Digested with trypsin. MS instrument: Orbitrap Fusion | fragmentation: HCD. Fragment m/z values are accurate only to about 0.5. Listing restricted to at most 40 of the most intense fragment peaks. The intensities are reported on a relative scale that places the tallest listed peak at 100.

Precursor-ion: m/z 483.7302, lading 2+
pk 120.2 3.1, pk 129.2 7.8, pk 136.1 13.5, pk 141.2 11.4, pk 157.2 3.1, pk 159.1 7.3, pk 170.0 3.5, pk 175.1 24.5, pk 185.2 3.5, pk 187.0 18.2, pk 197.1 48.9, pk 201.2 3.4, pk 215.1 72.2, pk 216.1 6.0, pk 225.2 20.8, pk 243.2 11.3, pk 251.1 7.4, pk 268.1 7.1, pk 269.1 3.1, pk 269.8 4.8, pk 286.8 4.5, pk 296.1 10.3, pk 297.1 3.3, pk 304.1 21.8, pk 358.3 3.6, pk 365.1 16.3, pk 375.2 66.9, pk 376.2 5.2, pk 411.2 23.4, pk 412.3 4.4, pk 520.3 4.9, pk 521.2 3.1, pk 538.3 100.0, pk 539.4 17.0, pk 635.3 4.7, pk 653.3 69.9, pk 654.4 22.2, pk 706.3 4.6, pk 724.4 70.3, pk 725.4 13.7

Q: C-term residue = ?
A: R = arginine.

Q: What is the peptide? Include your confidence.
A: ELADYAER
Probability correct: 0.99

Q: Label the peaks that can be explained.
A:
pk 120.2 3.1 [?], pk 129.2 7.8 [?], pk 136.1 13.5 [imm. Y], pk 141.2 11.4 [?], pk 157.2 3.1 [y1-H2O], pk 159.1 7.3 [?], pk 170.0 3.5 [?], pk 175.1 24.5 [y1], pk 185.2 3.5 [?], pk 187.0 18.2 [?], pk 197.1 48.9 [?], pk 201.2 3.4 [?], pk 215.1 72.2 [a2], pk 216.1 6.0 [?], pk 225.2 20.8 [b2-H2O], pk 243.2 11.3 [b2], pk 251.1 7.4 [?], pk 268.1 7.1 [?], pk 269.1 3.1 [?], pk 269.8 4.8 [y4^2], pk 286.8 4.5 [?], pk 296.1 10.3 [b3-H2O], pk 297.1 3.3 [?], pk 304.1 21.8 [y2], pk 358.3 3.6 [?], pk 365.1 16.3 [?], pk 375.2 66.9 [y3], pk 376.2 5.2 [y3 isotope], pk 411.2 23.4 [b4-H2O], pk 412.3 4.4 [b4-H2O isotope], pk 520.3 4.9 [y4-H2O], pk 521.2 3.1 [?], pk 538.3 100.0 [y4], pk 539.4 17.0 [y4 isotope], pk 635.3 4.7 [y5-H2O], pk 653.3 69.9 [y5], pk 654.4 22.2 [y5 isotope], pk 706.3 4.6 [y6-H2O], pk 724.4 70.3 [y6], pk 725.4 13.7 [y6 isotope]

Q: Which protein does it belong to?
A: Isobutyryl-CoA dehydrogenase (ibd2, Q8RM51), residues 76 to 83 (other genes whose proteins hold it: 2).